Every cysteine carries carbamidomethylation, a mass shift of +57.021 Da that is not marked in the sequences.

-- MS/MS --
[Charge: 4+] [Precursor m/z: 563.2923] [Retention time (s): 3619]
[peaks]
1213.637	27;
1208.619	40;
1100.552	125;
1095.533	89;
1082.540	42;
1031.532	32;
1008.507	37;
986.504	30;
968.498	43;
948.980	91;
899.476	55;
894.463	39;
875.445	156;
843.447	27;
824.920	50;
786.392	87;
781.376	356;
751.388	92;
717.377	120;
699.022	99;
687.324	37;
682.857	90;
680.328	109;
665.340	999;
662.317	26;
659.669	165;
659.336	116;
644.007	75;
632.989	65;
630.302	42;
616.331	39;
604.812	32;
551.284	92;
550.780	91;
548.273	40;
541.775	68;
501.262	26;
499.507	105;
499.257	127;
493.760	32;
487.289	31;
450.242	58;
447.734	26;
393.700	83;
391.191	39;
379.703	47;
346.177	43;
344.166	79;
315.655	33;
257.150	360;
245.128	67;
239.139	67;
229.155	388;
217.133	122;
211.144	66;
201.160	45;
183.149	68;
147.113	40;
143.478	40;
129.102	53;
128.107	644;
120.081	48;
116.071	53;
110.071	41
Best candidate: (+42.01)-ITPFTFHGVISNITEM(+15.99)KEK
Est. probability: 0.75
Explained peaks:
* 110.071 = immonium H
* 120.081 = immonium F
* 128.107 = a1
* 129.102 = y1-H2O
* 147.113 = y1
* 217.133 = int. PF-CO
* 229.155 = a2
* 239.139 = b2-H2O
* 245.128 = int. PF
* 257.150 = b2
* 346.177 = int. TPF
* 391.191 = y6^2
* 447.734 = y7^2
* 487.289 = y4-CH4SO
* 499.257 = y17^4
* 499.507 = y17^4+i
* 548.273 = y9^2
* 551.284 = y4
* 604.812 = y10^2
* 616.331 = y5-CH4SO
* 630.302 = int. PFTFH
* 632.989 = y16^3
* 662.317 = y5-H2O
* 665.340 = y17^3
* 680.328 = y5
* 682.857 = y12^2
* 687.324 = int. PFTFHG
* 699.022 = y18^3
* 717.377 = y6-CH4SO
* 751.388 = y13^2
* 781.376 = y6
* 824.920 = y14^2
* 843.447 = y15-CH4SO^2
* 875.445 = y15^2
* 894.463 = y7
* 948.980 = y16^2
* 1008.507 = y8
* 1031.532 = y9-CH4SO
* 1095.533 = y9
* 1208.619 = y10

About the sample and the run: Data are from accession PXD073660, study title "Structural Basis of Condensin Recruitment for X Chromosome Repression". Origin (species): Caenorhabditis elegans. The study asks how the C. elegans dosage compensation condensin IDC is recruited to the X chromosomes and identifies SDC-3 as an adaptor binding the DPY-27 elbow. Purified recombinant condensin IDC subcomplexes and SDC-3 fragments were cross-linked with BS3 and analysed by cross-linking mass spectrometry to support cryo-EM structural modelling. The sample: treatment: BS3 cross-linking; dose: 0.5 mM BS3; extract: in-gel trypsin digest of cross-linked bands. Proteins were subjected to digestion with trypsin. Instrument for these spectra: Orbitrap Ascend.